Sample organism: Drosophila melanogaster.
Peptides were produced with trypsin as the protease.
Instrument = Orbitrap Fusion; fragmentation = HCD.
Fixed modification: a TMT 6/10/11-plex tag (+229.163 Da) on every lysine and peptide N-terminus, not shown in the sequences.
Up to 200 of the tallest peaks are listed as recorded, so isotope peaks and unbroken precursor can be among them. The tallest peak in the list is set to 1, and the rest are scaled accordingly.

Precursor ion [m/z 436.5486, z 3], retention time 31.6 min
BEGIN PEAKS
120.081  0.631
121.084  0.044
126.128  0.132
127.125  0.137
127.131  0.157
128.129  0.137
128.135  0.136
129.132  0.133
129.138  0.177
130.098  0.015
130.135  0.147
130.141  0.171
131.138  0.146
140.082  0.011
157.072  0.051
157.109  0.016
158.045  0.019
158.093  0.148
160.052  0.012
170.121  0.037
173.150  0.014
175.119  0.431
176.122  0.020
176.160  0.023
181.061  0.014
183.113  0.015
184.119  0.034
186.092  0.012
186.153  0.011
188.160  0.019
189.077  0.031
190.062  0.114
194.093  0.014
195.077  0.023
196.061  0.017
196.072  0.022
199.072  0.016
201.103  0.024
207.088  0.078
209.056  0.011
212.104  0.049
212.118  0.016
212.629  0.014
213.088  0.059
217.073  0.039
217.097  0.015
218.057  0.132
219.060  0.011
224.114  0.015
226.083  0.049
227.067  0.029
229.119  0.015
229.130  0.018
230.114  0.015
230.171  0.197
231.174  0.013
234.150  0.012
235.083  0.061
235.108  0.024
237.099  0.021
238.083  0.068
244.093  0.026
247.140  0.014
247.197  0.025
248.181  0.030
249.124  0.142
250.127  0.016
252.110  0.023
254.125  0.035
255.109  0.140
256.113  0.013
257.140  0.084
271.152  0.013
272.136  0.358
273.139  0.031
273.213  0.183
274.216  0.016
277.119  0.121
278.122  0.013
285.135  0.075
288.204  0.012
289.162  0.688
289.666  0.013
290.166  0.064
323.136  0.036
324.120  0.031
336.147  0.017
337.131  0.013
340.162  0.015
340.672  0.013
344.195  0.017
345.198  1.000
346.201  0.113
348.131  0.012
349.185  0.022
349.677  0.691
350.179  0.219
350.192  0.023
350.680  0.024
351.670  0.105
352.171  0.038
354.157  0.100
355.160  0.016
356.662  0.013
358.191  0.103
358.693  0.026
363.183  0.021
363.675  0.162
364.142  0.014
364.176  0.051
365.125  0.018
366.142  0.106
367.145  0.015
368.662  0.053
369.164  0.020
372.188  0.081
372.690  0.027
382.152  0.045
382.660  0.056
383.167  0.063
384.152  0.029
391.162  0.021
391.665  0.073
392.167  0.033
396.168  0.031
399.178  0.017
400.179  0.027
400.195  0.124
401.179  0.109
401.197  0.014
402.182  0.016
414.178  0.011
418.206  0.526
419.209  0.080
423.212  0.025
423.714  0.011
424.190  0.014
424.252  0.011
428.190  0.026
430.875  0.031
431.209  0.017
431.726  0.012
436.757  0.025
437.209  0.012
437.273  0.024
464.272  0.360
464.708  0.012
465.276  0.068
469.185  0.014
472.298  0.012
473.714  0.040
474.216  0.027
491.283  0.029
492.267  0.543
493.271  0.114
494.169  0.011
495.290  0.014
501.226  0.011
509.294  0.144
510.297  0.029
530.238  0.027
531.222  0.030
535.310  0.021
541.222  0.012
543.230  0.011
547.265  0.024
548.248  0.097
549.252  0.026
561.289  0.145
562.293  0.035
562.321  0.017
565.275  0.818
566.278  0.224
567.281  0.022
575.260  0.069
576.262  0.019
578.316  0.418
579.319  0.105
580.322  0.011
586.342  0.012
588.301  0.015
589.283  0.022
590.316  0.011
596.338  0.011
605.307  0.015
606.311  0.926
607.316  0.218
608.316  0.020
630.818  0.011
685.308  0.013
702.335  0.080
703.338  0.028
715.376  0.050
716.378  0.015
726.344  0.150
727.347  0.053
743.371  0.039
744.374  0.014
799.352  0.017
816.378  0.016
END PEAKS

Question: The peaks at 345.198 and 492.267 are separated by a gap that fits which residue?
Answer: The gap equals 147.069 and corresponds to phenylalanine (F), which has a residue mass of 147.068.

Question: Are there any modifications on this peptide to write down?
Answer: Nope.

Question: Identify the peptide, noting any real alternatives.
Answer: DFNHFENR (almost certain)

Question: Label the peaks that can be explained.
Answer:
mz,ion
175.119,y1
289.162,y2
418.206,y3
565.275,y4
702.335,y5
351.670,y5^2
816.378,y6
345.198,b1
492.267,b2
606.311,b3
743.371,b4
372.188,b4^2
157.109,y1-H2O
158.093,y1-NH3
271.152,y2-H2O
272.136,y2-NH3
400.195,y3-H2O
401.179,y3-NH3
547.265,y4-H2O
548.248,y4-NH3
685.308,y5-NH3
799.352,y6-NH3
400.179,y6-NH3^2
473.714,y7-NH3^2
588.301,b3-H2O
589.283,b3-NH3
726.344,b4-NH3
363.183,b4-H2O^2
363.675,b4-NH3^2
464.272,a2
578.316,a3
715.376,a4
430.875,prec-NH3^3
224.114,NH-CO internal
226.083,EN-H2O internal
244.093,EN internal
249.124,FE-CO internal
252.110,NH internal
257.140,HF-CO internal
277.119,FE internal
285.135,HF internal
391.162,FEN internal
396.168,HFE-H2O internal
399.178,FNH internal
414.178,HFE internal
120.081,imm F
230.171,tag ion
126.128,reporter
127.125,reporter
127.131,reporter
128.129,reporter
128.135,reporter
129.132,reporter
129.138,reporter
130.135,reporter
130.141,reporter
131.138,reporter
121.084,imm F iso1
176.122,y1 iso1
231.174,tag ion iso1
250.127,FE-CO internal iso1
273.139,y2-NH3 iso1
278.122,FE internal iso1
290.166,y2 iso1
346.201,b1 iso1
352.171,y5^2 iso1
364.176,b4-NH3^2 iso1
372.690,b4^2 iso1
401.197,y3-H2O iso1
402.182,y3-NH3 iso1
419.209,y3 iso1
431.209,prec-NH3^3 iso1
465.276,a2 iso1
474.216,y7-NH3^2 iso1
493.271,b2 iso1
549.252,y4-NH3 iso1
566.278,y4 iso1
567.281,y4 iso2
579.319,a3 iso1
580.322,a3 iso2
607.316,b3 iso1
608.316,b3 iso2
703.338,y5 iso1
716.378,a4 iso1
727.347,b4-NH3 iso1
744.374,b4 iso1

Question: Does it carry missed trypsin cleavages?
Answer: No site was missed.

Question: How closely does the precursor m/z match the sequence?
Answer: The error is -1.3 ppm, given a calculated m/z of 436.5492.